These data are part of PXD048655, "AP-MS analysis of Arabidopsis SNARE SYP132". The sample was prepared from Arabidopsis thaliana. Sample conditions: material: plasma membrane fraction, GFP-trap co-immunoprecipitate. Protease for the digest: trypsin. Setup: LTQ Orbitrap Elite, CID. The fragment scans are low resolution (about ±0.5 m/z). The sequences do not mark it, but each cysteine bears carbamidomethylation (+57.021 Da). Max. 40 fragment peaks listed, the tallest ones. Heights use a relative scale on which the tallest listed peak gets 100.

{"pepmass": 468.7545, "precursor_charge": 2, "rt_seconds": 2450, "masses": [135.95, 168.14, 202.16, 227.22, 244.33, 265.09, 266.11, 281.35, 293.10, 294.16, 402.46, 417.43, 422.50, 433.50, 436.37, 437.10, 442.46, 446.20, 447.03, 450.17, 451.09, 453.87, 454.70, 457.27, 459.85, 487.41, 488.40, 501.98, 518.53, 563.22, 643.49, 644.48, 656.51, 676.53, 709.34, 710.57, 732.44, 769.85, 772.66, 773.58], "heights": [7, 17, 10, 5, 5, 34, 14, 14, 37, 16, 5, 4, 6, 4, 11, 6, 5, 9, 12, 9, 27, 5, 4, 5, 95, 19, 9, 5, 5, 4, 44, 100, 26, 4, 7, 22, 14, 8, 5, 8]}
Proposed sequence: unassigned
Observed mass: 935.494 Da